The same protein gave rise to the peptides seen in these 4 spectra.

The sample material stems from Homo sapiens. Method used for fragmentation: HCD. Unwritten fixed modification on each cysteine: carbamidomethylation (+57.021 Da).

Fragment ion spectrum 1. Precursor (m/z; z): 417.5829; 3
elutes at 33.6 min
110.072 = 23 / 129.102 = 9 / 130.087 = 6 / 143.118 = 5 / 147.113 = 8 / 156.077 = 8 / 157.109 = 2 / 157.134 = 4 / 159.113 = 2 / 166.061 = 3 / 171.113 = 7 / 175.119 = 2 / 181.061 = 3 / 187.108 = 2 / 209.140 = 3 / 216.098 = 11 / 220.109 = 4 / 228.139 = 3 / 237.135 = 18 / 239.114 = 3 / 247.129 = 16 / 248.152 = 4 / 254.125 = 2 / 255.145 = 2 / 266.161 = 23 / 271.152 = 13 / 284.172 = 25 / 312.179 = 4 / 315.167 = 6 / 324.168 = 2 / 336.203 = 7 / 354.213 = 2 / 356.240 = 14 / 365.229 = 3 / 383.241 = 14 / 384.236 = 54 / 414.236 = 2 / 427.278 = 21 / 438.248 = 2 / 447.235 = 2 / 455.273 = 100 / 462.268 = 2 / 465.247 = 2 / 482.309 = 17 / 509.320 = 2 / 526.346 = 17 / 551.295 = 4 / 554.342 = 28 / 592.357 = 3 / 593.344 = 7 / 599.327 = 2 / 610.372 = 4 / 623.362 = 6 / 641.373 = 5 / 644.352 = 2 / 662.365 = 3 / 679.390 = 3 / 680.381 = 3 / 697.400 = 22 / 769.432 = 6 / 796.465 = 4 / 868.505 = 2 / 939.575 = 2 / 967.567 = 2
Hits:
* RNLAVSQVVHK [secure, 99%]
Marked peaks: b4+ = 455.27, b3+ = 384.24, b5+ = 554.34, y2+ = 284.17, y2-H2O+ = 266.16, imm H = 110.07, y6+ = 697.40, a4+ = 427.28, internal VH = 237.14, a5+ = 526.35, y4+ = 482.31, a3+ = 356.24, y3+ = 383.24, b2+ = 271.15, internal SQ = 216.10, y1-H2O+ = 129.10, y1+ = 147.11, internal AV = 171.11, internal VVH = 336.20, y5-NH3+ = 593.34, b7+ = 769.43, b6-H2O+ = 623.36, internal VSQ = 315.17, y1-NH3+ = 130.09, internal AV-CO = 143.12, b6+ = 641.37, y7+ = 796.47, y5+ = 610.37, internal VH-CO = 209.14, b4++ = 228.14, y3-H2O+ = 365.23, y6-H2O+ = 679.39, b9+ = 967.57, internal VS-CO = 159.11, internal VS = 187.11, b4-NH3+ = 438.25, internal VSQV = 414.24, b2-NH3+ = 254.13, b8+ = 868.51, a9+ = 939.58

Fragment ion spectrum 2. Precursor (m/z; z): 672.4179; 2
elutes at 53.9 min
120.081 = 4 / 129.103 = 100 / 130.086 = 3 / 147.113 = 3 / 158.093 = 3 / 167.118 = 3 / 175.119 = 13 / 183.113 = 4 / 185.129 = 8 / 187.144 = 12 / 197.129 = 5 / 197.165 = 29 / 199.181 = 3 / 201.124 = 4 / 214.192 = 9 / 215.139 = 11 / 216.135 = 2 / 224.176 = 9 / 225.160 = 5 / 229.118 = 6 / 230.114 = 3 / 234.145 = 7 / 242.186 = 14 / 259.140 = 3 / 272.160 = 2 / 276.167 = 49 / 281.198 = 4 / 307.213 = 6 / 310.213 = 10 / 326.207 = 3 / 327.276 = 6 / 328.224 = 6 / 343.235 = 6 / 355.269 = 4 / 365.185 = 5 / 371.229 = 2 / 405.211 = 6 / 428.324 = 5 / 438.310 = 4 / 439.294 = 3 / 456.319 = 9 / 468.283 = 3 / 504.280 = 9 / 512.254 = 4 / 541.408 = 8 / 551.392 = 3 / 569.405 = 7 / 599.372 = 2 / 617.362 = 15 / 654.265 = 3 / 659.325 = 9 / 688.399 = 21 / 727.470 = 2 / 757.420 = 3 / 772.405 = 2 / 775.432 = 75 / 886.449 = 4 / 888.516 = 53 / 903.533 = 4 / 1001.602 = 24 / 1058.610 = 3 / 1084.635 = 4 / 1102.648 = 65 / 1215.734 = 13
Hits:
* KITLLSALVETR [secure, 99%]
Marked peaks: y7+ = 775.43, y10+ = 1102.65, y8+ = 888.52, y2+ = 276.17, y9+ = 1001.60, y6+ = 688.40, y5+ = 617.36, b2+ = 242.19, y11+ = 1215.73, y1+ = 175.12, internal IT-CO = 187.14, internal IT = 215.14, internal ITL-H2O = 310.21, y4+ = 504.28, b2-H2O+ = 224.18, a2+ = 214.19, b4+ = 456.32, a5+ = 541.41, internal AL = 185.13, b5+ = 569.41, internal VE = 229.12, y3+ = 405.21, b3+ = 343.24, internal ITL = 328.22, b2-NH3+ = 225.16, a4+ = 428.32, internal IT-H2O = 197.13, y10-H2O+ = 1084.64, internal LS-H2O = 183.11, internal LS = 201.12, b4-H2O+ = 438.31, y2-NH3+ = 259.14, b3-NH3+ = 326.21, y1-NH3+ = 158.09, b5-H2O+ = 551.39, b4-NH3+ = 439.29, y7-H2O+ = 757.42, internal LSA = 272.16, internal SALV = 371.23, b7+ = 727.47

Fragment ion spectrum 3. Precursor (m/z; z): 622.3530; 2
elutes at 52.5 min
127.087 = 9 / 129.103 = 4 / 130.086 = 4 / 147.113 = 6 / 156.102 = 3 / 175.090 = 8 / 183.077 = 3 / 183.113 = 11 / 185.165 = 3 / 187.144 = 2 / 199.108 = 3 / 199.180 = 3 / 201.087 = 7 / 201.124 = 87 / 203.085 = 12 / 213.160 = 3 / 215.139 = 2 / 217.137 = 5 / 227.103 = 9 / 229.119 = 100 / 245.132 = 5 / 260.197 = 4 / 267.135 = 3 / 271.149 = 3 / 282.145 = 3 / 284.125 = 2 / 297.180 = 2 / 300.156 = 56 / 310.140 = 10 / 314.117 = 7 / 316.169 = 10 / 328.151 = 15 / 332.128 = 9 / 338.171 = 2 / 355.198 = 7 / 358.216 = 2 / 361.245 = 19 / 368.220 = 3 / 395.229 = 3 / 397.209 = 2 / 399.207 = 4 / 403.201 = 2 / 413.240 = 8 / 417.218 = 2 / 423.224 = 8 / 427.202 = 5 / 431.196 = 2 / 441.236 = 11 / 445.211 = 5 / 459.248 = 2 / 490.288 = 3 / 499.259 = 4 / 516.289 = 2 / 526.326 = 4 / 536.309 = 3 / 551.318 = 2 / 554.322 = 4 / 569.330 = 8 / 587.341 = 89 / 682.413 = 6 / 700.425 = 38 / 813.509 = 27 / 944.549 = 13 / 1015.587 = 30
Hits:
* VEAMLLPETLK [secure, 99%]
Marked peaks: b2+ = 229.12, y5+ = 587.34, a2+ = 201.12, b3+ = 300.16, y6+ = 700.43, y9+ = 1015.59, y7+ = 813.51, y3+ = 361.25, internal PET = 328.15, y8+ = 944.55, internal AM = 203.09, internal LPET = 441.24, internal PET-H2O = 310.14, internal AML = 316.17, internal EAM = 332.13, internal PE = 227.10, internal AM-CO = 175.09, y5-H2O+ = 569.33, internal EAM-H2O = 314.12, internal EA = 201.09, y1+ = 147.11, y6-H2O+ = 682.41, internal ML = 245.13, internal ML-CO = 217.14, internal EAML = 445.21, y1-H2O+ = 129.10, y2+ = 260.20, y1-NH3+ = 130.09, b3-H2O+ = 282.15, internal EA-H2O = 183.08, y4+ = 490.29, internal PE-CO = 199.11, internal TL-CO = 187.14, internal MLL = 358.22, internal TL = 215.14, b4+ = 431.20, a4+ = 403.20

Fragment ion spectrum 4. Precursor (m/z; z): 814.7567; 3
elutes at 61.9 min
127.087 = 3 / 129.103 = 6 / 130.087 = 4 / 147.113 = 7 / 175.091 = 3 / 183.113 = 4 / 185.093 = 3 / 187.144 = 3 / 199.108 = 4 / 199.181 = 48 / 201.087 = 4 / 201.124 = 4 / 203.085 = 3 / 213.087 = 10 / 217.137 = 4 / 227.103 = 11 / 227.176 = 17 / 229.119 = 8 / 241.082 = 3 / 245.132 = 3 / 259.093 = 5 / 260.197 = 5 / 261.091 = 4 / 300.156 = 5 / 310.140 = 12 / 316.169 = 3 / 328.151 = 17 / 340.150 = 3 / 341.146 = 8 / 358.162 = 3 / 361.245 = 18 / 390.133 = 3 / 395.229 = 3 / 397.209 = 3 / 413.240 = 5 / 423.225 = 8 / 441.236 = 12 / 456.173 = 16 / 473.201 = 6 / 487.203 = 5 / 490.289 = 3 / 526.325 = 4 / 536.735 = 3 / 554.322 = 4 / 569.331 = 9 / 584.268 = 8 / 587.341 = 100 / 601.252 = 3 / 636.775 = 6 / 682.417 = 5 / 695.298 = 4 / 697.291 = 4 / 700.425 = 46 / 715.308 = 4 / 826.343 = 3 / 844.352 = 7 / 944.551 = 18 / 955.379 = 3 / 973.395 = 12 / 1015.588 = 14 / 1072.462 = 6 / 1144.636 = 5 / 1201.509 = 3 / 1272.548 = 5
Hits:
* ILPDQDKMEEVEAMLLPETLK [secure, 99%]
Marked peaks: y5+ = 587.34, a2+ = 199.18, y6+ = 700.43, y3+ = 361.25, y8+ = 944.55, b2+ = 227.18, internal PET = 328.15, internal PDQD = 456.17, y9+ = 1015.59, internal PET-H2O = 310.14, internal LPET = 441.24, internal PE = 227.10, internal PD = 213.09, y5-H2O+ = 569.33, internal PDQ = 341.15, internal PDQDK = 584.27, internal EV = 229.12, y1+ = 147.11, y1-H2O+ = 129.10, y2+ = 260.20, internal VEA = 300.16, y10+ = 1144.64, internal EE = 259.09, y6-H2O+ = 682.42, internal EEVE = 487.20, internal EV-CO = 201.12, internal EA = 201.09, internal ML-CO = 217.14, internal PDQDKM = 715.31, y1-NH3+ = 130.09, internal ME = 261.09, internal PE-CO = 199.11, internal MEE = 390.13, internal ML = 245.13, internal AM = 203.09, internal AML = 316.17, internal PD-CO = 185.09, internal EEV = 358.16, internal EE-H2O = 241.08, internal EEV-H2O = 340.15, b7-NH3++ = 397.21, internal AM-CO = 175.09, y4+ = 490.29

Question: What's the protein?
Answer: Alpha-1-antichymotrypsin (SERPINA3, P01011).

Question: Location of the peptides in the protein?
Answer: ILPDQDKMEEVEAMLLPETLK (277-297), VEAMLLPETLK (287-297), RNLAVSQVVHK (350-360), KITLLSALVETR (379-390).

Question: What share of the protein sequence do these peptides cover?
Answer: The covered part amounts to 44 of 423 residues (10%).